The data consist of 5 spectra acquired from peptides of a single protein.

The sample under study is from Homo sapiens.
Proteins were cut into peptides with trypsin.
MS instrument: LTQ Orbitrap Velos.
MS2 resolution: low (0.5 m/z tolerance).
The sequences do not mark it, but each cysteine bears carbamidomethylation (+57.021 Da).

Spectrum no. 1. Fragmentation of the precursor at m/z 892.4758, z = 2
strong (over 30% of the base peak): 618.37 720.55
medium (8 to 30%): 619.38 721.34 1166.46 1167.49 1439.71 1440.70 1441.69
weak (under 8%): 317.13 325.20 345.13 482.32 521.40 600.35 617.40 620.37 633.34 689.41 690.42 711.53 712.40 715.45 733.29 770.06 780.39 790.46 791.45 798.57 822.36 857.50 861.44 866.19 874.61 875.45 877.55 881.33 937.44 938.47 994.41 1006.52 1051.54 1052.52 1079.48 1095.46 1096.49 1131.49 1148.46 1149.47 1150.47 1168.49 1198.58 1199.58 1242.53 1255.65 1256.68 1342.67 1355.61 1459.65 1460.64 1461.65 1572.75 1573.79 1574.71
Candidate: TSGVPSGFNFTAPPVLGK[Label:13C(6)15N(2)], probability 0.99
Peak annotations: 720.55 is y14^2 | 618.37 is y6 | 1439.71 is y14 | 1440.70 is y14 isotope | 1166.46 is b12 | 1167.49 is b12 isotope | 619.38 is y6 isotope | 1149.47 is b12-NH3 | 1148.46 is b12-H2O | 1051.54 is y10 | 689.41 is y7 | 790.46 is y8 | 798.57 is y16^2 | 317.13 is a4 | 345.13 is b4 | 1052.52 is y10 isotope | 937.44 is y9 | 600.35 is y6-H2O | 1572.75 is b16 | 1150.47 is b12-NH3 isotope | 770.06 is y15^2 | 791.45 is y8 isotope | 1095.46 is b11 | 325.20 is y3 | 1459.65 is b15 | 733.29 is b8 | 690.42 is y7 isotope | 1573.79 is b16 isotope | 994.41 is b10 | 1096.49 is b11 isotope | 938.47 is y9 isotope

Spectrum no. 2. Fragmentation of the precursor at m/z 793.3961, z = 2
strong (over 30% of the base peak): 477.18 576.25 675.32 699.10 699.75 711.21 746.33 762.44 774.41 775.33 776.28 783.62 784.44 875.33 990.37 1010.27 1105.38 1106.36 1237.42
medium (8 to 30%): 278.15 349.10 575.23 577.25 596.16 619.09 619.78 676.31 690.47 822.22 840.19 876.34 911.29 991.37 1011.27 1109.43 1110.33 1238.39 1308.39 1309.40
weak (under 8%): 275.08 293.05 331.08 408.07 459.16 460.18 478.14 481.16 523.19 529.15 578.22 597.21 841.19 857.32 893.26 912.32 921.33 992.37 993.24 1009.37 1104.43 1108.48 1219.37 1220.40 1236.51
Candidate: TSCK[Label:2H(4)]DDEAVVQAPR[Label:13C(6)], probability 0.99
Peak annotations: 576.25 is y5 | 1105.38 is y10 | 784.44 is precursor-H2O^2 | 699.10 is y12^2 | 746.33 is y7 | 990.37 is y9 | 875.33 is y8 | 675.32 is y6 | 477.18 is y4 | 1010.27 is b9 | 1106.36 is y10 isotope | 1237.42 is b11 or y11 | 711.21 is b6 | 619.09 is y11^2 or b11^2 | 349.10 is y3 | 1109.43 is b10 | 577.25 is y5 isotope | 840.19 is b7 | 991.37 is y9 isotope | 596.16 is b5 | 690.47 is y12-H2O^2 | 1308.39 is b12 | 1011.27 is b9 isotope | 876.34 is y8 isotope | 911.29 is b8 | 278.15 is y2 | 1110.33 is b10 isotope | 676.31 is y6 isotope | 822.22 is b7-H2O | 1309.40 is b12 isotope | 597.21 is b5 isotope | 841.19 is b7 isotope | 478.14 is y4 isotope | 912.32 is b8 isotope | 459.16 is y4-H2O | 1219.37 is b11-H2O | 481.16 is b4 | 893.26 is b8-H2O | 857.32 is y8-H2O

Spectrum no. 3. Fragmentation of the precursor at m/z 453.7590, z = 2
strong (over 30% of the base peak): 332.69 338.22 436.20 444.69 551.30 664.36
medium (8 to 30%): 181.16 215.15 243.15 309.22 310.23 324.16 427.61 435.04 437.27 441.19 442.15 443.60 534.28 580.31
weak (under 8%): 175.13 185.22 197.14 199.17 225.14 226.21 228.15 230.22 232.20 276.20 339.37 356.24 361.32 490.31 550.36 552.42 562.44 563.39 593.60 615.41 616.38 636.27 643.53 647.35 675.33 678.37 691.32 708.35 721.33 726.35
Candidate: EIINQQR[Label:13C(6)], probability 0.99
Peak annotations: 444.69 is precursor-H2O^2 | 551.30 is y4 | 332.69 is y5^2 | 664.36 is y5 | 338.22 is b3-H2O | 437.27 is y3 | 309.22 is y2 | 580.31 is b5-H2O | 534.28 is y4-NH3 | 243.15 is b2 | 215.15 is a2 | 181.16 is y1 | 708.35 is b6-H2O | 356.24 is b3 | 225.14 is b2-H2O | 647.35 is y5-NH3 | 276.20 is y4^2 | 552.42 is y4 isotope | 726.35 is b6

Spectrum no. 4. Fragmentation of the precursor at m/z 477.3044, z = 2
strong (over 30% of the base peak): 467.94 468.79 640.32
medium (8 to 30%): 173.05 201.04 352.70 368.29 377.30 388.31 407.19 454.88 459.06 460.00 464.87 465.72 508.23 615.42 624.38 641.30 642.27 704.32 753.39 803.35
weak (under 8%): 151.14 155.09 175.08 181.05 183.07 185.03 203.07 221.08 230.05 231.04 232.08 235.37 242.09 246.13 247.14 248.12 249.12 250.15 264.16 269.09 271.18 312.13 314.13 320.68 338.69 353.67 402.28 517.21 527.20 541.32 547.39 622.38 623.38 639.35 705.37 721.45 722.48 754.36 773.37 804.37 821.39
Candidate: SLIK[Label:2H(4)]TPER[Label:13C(6)], probability 0.98
Peak annotations: 467.94 is precursor-H2O^2 | 640.32 is y5 | 508.23 is y4 | 377.30 is y6^2 | 407.19 is y3 | 753.39 is y6 | 368.29 is y6-H2O^2 | 641.30 is y5 isotope | 201.04 is b2 | 173.05 is a2 | 623.38 is y5-NH3 | 320.68 is y5^2 | 622.38 is y5-H2O | 547.39 is b5 | 181.05 is y1 | 314.13 is b3 | 754.36 is y6 isotope | 773.37 is b7 | 183.07 is b2-H2O

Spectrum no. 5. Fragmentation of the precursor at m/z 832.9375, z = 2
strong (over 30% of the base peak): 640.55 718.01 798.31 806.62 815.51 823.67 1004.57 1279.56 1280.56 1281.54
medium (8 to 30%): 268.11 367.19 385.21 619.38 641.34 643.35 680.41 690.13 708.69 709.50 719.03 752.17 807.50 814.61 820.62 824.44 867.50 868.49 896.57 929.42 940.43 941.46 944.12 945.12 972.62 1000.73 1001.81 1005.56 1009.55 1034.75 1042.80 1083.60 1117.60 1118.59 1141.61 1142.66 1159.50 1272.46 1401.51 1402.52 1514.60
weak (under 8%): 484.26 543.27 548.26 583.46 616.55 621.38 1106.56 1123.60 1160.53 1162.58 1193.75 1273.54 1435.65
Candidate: TESDDLHTFLLEIK[Label:2H(4)], probability 0.99
Peak annotations: 798.31 is b7 | 823.67 is precursor-H2O^2 | 718.01 is y12^2 | 1004.57 is y8 | 1005.56 is y8 isotope | 867.50 is y7 | 1401.51 is b12 | 1117.60 is y9 | 1402.52 is b12 isotope | 868.49 is y7 isotope | 1272.46 is b11 | 1118.59 is y9 isotope | 1159.50 is b10 | 1141.61 is b10-H2O | 1514.60 is b13 | 619.38 is y5 | 643.35 is b6-H2O | 1273.54 is b11 isotope | 1160.53 is b10 isotope | 548.26 is b5

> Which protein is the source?
Nuclear pore complex protein Nup214 (NUP214, P35658).